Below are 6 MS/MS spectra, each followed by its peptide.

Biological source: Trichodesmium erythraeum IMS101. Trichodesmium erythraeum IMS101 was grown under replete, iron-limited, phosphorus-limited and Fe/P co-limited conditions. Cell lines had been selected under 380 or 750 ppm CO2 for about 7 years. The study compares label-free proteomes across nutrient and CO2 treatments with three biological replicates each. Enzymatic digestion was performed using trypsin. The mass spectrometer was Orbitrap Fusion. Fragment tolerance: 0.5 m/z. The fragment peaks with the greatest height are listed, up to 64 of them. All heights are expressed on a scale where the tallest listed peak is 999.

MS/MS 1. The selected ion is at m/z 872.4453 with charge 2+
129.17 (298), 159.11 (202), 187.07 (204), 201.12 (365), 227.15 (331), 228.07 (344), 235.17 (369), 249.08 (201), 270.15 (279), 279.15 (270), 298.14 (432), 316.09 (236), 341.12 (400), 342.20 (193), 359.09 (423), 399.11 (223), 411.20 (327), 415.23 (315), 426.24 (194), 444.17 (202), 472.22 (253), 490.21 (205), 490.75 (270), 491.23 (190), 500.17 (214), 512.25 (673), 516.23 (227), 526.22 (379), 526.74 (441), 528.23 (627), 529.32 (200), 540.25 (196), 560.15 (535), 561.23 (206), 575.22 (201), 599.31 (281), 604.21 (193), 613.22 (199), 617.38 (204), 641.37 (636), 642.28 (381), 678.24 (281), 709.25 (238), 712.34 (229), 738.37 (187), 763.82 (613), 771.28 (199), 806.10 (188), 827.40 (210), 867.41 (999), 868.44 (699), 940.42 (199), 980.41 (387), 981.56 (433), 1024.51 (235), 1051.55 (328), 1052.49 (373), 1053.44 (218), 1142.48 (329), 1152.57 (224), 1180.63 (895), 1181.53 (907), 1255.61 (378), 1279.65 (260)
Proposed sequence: LREEIPEIAEVESVM (99%)
Mods: none
Chemical formula: C75H126N18O27S
Intensity explained: 33%
Backbone bonds with an ion: 11 of 14
Protein: Nitrogen-fixing NifU-like (Tery_3402, Q10Z21)
Position in protein: 66-80
Fragment matches:
129.17 298 n/a
159.11 202 n/a
187.07 204 n/a
201.12 365 n/a
227.15 331 n/a
228.07 344 n/a
235.17 369 n/a
249.08 201 y(2)
270.15 279 b(2)
279.15 270 n/a
298.14 432 n/a
316.09 236 n/a
341.12 400 n/a
342.20 193 n/a
359.09 423 n/a
399.11 223 b(3)
411.20 327 n/a
415.23 315 n/a
426.24 194 n/a
444.17 202 n/a
472.22 253 n/a
490.21 205 n/a
490.75 270 b(8)^2+
491.23 190 n/a
500.17 214 a(4)
512.25 673 n/a
516.23 227 n/a
526.22 379 b(9)^2+
526.74 441 n/a
528.23 627 b(4)
529.32 200 b(4) 13C
540.25 196 n/a
560.15 535 n/a
561.23 206 n/a
575.22 201 n/a
599.31 281 n/a
604.21 193 n/a
613.22 199 n/a
617.38 204 n/a
641.37 636 b(5)
642.28 381 n/a
678.24 281 n/a
709.25 238 n/a
712.34 229 n/a
738.37 187 b(6)
763.82 613 n/a
771.28 199 n/a
806.10 188 n/a
827.40 210 n/a
867.41 999 b(7)
868.44 699 b(7) 13C
940.42 199 n/a
980.41 387 b(8)
981.56 433 n/a
1024.51 235 n/a
1051.55 328 b(9)
1052.49 373 n/a
1053.44 218 n/a
1142.48 329 n/a
1152.57 224 a(10)
1180.63 895 b(10)
1181.53 907 n/a
1255.61 378 n/a
1279.65 260 b(11)

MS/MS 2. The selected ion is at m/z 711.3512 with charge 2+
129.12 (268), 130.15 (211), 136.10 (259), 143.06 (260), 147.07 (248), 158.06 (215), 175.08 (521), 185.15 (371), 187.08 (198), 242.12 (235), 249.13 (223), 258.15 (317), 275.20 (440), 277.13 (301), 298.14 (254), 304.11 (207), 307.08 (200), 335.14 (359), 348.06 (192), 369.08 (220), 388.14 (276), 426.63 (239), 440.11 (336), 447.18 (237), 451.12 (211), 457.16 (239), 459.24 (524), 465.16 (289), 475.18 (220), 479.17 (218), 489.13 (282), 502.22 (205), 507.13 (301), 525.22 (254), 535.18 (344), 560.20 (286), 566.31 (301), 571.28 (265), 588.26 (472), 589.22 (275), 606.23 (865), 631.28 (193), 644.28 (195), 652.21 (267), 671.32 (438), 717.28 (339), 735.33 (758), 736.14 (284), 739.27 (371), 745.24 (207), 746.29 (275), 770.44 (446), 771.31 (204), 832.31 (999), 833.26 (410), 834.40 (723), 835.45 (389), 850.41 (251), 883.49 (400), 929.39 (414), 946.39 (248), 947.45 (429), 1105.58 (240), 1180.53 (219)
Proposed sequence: DSNGTLVM(ox)EALQK (99%)
Mods: oxidation on M8
Chemical formula: C58H100N16O23S
Intensity explained: 35%
Backbone bonds with an ion: 9 of 12
Protein: Fungal lipase-type domain-containing protein (Tery_3825, Q10Y05)
Position in protein: 176-188
Fragment matches:
129.12 268 n/a
130.15 211 n/a
136.10 259 n/a
143.06 260 n/a
147.07 248 y(1)
158.06 215 n/a
175.08 521 a(2)
185.15 371 n/a
187.08 198 n/a
242.12 235 n/a
249.13 223 n/a
258.15 317 y(2)-NH3
275.20 440 y(2)
277.13 301 n/a
298.14 254 n/a
304.11 207 n/a
307.08 200 n/a
335.14 359 n/a
348.06 192 n/a
369.08 220 n/a
388.14 276 y(3)
426.63 239 n/a
440.11 336 n/a
447.18 237 a(5)
451.12 211 n/a
457.16 239 b(5)-H2O
459.24 524 y(4)
465.16 289 n/a
475.18 220 b(5)
479.17 218 n/a
489.13 282 n/a
502.22 205 n/a
507.13 301 n/a
525.22 254 y(9)^2+
535.18 344 n/a
560.20 286 a(6)
566.31 301 n/a
571.28 265 y(5)-NH3 or b(6)-NH3
588.26 472 y(5) or b(6)
589.22 275 n/a
606.23 865 n/a
631.28 193 n/a
644.28 195 n/a
652.21 267 n/a
671.32 438 n/a
717.28 339 n/a
735.33 758 y(6)
736.14 284 y(6) 13C
739.27 371 n/a
745.24 207 n/a
746.29 275 n/a
770.44 446 n/a
771.31 204 n/a
832.31 999 n/a
833.26 410 n/a
834.40 723 y(7)
835.45 389 y(7) 13C
850.41 251 n/a
883.49 400 n/a
929.39 414 n/a
946.39 248 b(9)-NH3
947.45 429 y(8)
1105.58 240 y(10)
1180.53 219 n/a

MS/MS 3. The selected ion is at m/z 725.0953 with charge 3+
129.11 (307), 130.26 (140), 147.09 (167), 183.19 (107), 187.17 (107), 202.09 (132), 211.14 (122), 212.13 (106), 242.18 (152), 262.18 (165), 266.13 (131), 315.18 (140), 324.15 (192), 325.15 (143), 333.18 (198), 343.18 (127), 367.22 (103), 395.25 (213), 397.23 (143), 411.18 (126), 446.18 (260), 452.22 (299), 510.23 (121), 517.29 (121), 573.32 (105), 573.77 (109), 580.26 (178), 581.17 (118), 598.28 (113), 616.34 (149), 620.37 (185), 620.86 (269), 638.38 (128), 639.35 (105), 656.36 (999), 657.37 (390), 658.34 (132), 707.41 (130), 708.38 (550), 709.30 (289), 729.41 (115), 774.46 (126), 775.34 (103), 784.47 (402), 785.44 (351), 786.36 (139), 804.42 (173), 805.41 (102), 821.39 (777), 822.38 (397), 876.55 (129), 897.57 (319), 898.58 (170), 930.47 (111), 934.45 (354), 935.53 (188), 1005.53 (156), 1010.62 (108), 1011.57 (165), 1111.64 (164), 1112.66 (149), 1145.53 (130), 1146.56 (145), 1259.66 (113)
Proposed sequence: NSIHQQIIQTLIKPILADK (99%)
Mods: none
Chemical formula: C98H169N27O28
Intensity explained: 61%
Backbone bonds with an ion: 16 of 18
Protein: Stress responsive alpha-beta barrel (Tery_0681, Q118F6)
Position in protein: 72-90
Fragment matches:
129.11 307 y(1)-H2O
130.26 140 n/a
147.09 167 y(1)
183.19 107 n/a
187.17 107 n/a
202.09 132 b(2)
211.14 122 n/a
212.13 106 n/a
242.18 152 n/a
262.18 165 y(2)
266.13 131 n/a
315.18 140 b(3)
324.15 192 n/a
325.15 143 n/a
333.18 198 y(3)
343.18 127 n/a
367.22 103 n/a
395.25 213 n/a
397.23 143 n/a
411.18 126 b(7)^2+
446.18 260 y(4)
452.22 299 b(4)
510.23 121 n/a
517.29 121 n/a
573.32 105 b(10)-H2O^2+
573.77 109 n/a
580.26 178 b(5)
581.17 118 n/a
598.28 113 n/a
616.34 149 n/a
620.37 185 n/a
620.86 269 y(11)^2+
638.38 128 y(6)-H2O or b(17)^3+
639.35 105 n/a
656.36 999 y(6)
657.37 390 y(6) 13C
658.34 132 n/a
707.41 130 n/a
708.38 550 b(6)
709.30 289 b(6) 13C
729.41 115 n/a
774.46 126 n/a
775.34 103 n/a
784.47 402 y(7)
785.44 351 n/a
786.36 139 n/a
804.42 173 b(7)-NH3
805.41 102 b(7)-NH3 13C
821.39 777 b(7)
822.38 397 b(7) 13C
876.55 129 n/a
897.57 319 y(8)
898.58 170 y(8) 13C
930.47 111 n/a
934.45 354 b(8)
935.53 188 b(8) 13C
1005.53 156 n/a
1010.62 108 y(9)
1011.57 165 n/a
1111.64 164 y(10)
1112.66 149 n/a
1145.53 130 n/a
1146.56 145 n/a
1259.66 113 n/a

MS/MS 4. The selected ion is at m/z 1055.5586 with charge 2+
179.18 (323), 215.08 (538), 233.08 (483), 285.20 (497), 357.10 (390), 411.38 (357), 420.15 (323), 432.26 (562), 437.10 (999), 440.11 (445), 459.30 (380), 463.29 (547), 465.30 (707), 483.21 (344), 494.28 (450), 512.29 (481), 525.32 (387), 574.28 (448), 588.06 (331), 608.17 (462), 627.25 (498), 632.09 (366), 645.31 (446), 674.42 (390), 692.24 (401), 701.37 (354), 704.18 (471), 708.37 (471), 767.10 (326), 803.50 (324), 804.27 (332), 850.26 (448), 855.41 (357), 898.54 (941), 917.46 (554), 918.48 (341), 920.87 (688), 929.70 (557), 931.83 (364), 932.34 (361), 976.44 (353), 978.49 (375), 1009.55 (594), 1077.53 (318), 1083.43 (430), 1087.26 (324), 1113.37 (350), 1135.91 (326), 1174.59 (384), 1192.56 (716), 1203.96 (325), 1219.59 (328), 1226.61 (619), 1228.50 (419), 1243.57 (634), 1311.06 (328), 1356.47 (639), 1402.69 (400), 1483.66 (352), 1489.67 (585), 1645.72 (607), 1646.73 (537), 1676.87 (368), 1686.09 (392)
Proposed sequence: TIIHPEEGVSEPLYLGEVK (90%)
Mods: none
Chemical formula: C96H152N22O31
Intensity explained: 18%
Backbone bonds with an ion: 6 of 18
Protein: Ycf51-like protein (Tery_3998, Q10XK3)
Position in protein: 125-143
Fragment matches:
179.18 323 n/a
215.08 538 b(2)
233.08 483 n/a
285.20 497 n/a
357.10 390 n/a
411.38 357 n/a
420.15 323 n/a
432.26 562 y(4)
437.10 999 n/a
440.11 445 n/a
459.30 380 n/a
463.29 547 n/a
465.30 707 b(4)
483.21 344 n/a
494.28 450 n/a
512.29 481 n/a
525.32 387 n/a
574.28 448 n/a
588.06 331 n/a
608.17 462 n/a
627.25 498 n/a
632.09 366 n/a
645.31 446 n/a
674.42 390 n/a
692.24 401 n/a
701.37 354 n/a
704.18 471 n/a
708.37 471 y(6)
767.10 326 n/a
803.50 324 n/a
804.27 332 n/a
850.26 448 n/a
855.41 357 n/a
898.54 941 n/a
917.46 554 n/a
918.48 341 n/a
920.87 688 n/a
929.70 557 n/a
931.83 364 n/a
932.34 361 n/a
976.44 353 b(9)
978.49 375 n/a
1009.55 594 n/a
1077.53 318 n/a
1083.43 430 n/a
1087.26 324 n/a
1113.37 350 n/a
1135.91 326 n/a
1174.59 384 b(11)-H2O
1192.56 716 b(11)
1203.96 325 n/a
1219.59 328 n/a
1226.61 619 n/a
1228.50 419 n/a
1243.57 634 n/a
1311.06 328 n/a
1356.47 639 n/a
1402.69 400 b(13)
1483.66 352 n/a
1489.67 585 n/a
1645.72 607 y(15)
1646.73 537 y(15) 13C
1676.87 368 n/a
1686.09 392 n/a

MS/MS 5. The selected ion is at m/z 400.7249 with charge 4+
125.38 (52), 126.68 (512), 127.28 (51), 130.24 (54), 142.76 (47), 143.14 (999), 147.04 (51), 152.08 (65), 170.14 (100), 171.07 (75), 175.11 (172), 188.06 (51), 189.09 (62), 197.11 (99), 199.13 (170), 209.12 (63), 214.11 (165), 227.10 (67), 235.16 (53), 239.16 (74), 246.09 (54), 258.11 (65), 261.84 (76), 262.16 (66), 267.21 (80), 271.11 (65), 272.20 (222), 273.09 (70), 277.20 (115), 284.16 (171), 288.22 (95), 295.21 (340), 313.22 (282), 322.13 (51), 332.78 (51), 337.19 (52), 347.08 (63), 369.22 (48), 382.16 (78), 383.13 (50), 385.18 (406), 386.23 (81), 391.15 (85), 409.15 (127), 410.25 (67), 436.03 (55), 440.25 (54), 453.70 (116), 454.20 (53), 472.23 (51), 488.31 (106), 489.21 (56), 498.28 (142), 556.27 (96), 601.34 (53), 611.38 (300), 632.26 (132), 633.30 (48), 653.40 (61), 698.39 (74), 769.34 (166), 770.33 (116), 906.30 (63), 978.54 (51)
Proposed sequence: LIGLLIAHHC(cam)AEPR (99%)
Mods: carbamidomethylation on C10
Chemical formula: C71H118N22O18S
Intensity explained: 25%
Backbone bonds with an ion: 8 of 13
Protein: Methyl-accepting chemotaxis sensory transducer with GAF sensor (Tery_0715, Q118C6)
Position in protein: 227-240
Fragment matches:
125.38 52 n/a
126.68 512 n/a
127.28 51 n/a
130.24 54 n/a
142.76 47 n/a
143.14 999 n/a
147.04 51 n/a
152.08 65 n/a
170.14 100 n/a
171.07 75 n/a
175.11 172 y(1)
188.06 51 n/a
189.09 62 n/a
197.11 99 n/a
199.13 170 a(2)
209.12 63 b(2)-H2O
214.11 165 n/a
227.10 67 b(2)
235.16 53 n/a
239.16 74 n/a
246.09 54 n/a
258.11 65 n/a
261.84 76 n/a
262.16 66 n/a
267.21 80 n/a
271.11 65 n/a
272.20 222 y(2)
273.09 70 n/a
277.20 115 n/a
284.16 171 b(3)
288.22 95 n/a
295.21 340 n/a
313.22 282 n/a
322.13 51 n/a
332.78 51 n/a
337.19 52 n/a
347.08 63 n/a
369.22 48 n/a
382.16 78 n/a
383.13 50 n/a
385.18 406 y(6)^2+
386.23 81 n/a
391.15 85 n/a
409.15 127 n/a
410.25 67 n/a
436.03 55 n/a
440.25 54 n/a
453.70 116 y(7)^2+
454.20 53 n/a
472.23 51 y(4)
488.31 106 n/a
489.21 56 n/a
498.28 142 n/a
556.27 96 b(10)-H2O^2+ or b(10)-NH3^2+
601.34 53 n/a
611.38 300 n/a
632.26 132 y(5)
633.30 48 y(5) 13C
653.40 61 n/a
698.39 74 n/a
769.34 166 y(6)
770.33 116 n/a
906.30 63 y(7)
978.54 51 n/a

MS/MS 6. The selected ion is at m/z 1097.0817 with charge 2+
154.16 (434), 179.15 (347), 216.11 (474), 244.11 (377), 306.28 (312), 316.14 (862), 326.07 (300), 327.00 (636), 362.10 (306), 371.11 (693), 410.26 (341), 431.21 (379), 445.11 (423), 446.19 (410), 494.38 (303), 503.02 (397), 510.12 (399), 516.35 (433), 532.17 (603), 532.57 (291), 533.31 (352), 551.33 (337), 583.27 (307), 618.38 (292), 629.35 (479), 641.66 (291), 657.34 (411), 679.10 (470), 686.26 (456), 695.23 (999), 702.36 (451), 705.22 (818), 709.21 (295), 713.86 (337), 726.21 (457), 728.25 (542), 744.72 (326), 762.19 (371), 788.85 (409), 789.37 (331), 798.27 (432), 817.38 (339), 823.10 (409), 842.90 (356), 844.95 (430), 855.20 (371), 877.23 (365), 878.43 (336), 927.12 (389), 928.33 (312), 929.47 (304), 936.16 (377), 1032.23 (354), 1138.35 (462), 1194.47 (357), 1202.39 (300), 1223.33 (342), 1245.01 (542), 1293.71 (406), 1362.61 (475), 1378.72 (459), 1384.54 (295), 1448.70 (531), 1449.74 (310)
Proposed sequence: APFMIANALAAC(cam)LAVFTQGVK (90%)
Mods: carbamidomethylation on C12
Chemical formula: C100H161N25O26S2
Intensity explained: 17%
Backbone bonds with an ion: 6 of 20
Protein: Cyanophycin synthetase (Tery_1965, Q113V7)
Position in protein: 690-710
Fragment matches:
154.16 434 n/a
179.15 347 n/a
216.11 474 n/a
244.11 377 n/a
306.28 312 n/a
316.14 862 b(3)
326.07 300 n/a
327.00 636 n/a
362.10 306 n/a
371.11 693 n/a
410.26 341 n/a
431.21 379 y(4)
445.11 423 n/a
446.19 410 n/a
494.38 303 n/a
503.02 397 n/a
510.12 399 n/a
516.35 433 n/a
532.17 603 y(5)
532.57 291 n/a
533.31 352 n/a
551.33 337 n/a
583.27 307 n/a
618.38 292 n/a
629.35 479 n/a
641.66 291 n/a
657.34 411 n/a
679.10 470 y(6)
686.26 456 n/a
695.23 999 n/a
702.36 451 n/a
705.22 818 n/a
709.21 295 n/a
713.86 337 n/a
726.21 457 n/a
728.25 542 b(7)-NH3
744.72 326 n/a
762.19 371 n/a
788.85 409 n/a
789.37 331 n/a
798.27 432 b(8)-H2O
817.38 339 y(16)^2+
823.10 409 n/a
842.90 356 n/a
844.95 430 n/a
855.20 371 n/a
877.23 365 n/a
878.43 336 n/a
927.12 389 n/a
928.33 312 n/a
929.47 304 n/a
936.16 377 n/a
1032.23 354 n/a
1138.35 462 n/a
1194.47 357 n/a
1202.39 300 n/a
1223.33 342 n/a
1245.01 542 n/a
1293.71 406 n/a
1362.61 475 n/a
1378.72 459 n/a
1384.54 295 n/a
1448.70 531 y(14)
1449.74 310 y(14) 13C